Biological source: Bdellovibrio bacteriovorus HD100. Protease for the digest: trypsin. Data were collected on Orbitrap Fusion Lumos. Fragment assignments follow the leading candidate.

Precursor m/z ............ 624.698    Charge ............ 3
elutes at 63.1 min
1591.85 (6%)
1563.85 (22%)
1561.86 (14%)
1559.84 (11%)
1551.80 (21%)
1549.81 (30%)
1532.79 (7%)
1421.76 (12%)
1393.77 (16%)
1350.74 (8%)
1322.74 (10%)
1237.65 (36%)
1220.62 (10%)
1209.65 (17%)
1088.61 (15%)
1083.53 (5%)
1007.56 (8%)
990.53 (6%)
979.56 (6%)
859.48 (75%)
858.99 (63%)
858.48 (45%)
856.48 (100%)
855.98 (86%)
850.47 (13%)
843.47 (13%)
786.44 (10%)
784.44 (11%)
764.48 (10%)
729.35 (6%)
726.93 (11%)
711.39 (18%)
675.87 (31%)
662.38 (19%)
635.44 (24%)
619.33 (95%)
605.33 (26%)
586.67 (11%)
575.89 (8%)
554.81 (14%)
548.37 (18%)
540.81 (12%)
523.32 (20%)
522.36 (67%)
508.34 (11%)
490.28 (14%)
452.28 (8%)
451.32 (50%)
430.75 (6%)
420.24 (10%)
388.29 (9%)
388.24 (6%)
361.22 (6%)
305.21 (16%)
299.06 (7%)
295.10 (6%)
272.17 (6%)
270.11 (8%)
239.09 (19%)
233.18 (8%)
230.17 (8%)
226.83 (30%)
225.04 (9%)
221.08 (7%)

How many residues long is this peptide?
Number of residues: 12.

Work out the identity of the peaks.
| m/z | ion |
|---|---|
| 451.32 | y1 +K(tmtpro) |
| 522.36 | y2 +A |
| 635.44 | y3 +I |
| 764.48 | y4 +E |
| 726.93 | y11^2 |
| 420.24 | b1 +(tmtpro)-D |
| 430.75 | b6^2 |
| 1007.56 | b7 +F |
| 554.81 | b8^2 +T |
| 1237.65 | b9 +E |
| 619.33 | b9^2 |
| 1350.74 | b10 +I |
| 675.87 | b10^2 |
| 1421.76 | b11 +A |
| 711.39 | b11^2 |
| 786.44 | b5-NH3 |
| 843.47 | b6-NH3 |
| 990.53 | b7-NH3 |
| 1220.62 | b9-NH3 |
| 979.56 | a7 |
| 1209.65 | a9 |
| 1322.74 | a10 |
| 1393.77 | a11 |
| 305.21 | tag ion |

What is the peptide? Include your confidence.
1) (tmtpro)-DRGGLGFTEIAK(tmtpro) - 0.99

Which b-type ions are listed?
b1, b6, b7, b8, b9, b10 and b11.

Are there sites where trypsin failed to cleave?
missed=1; after R2.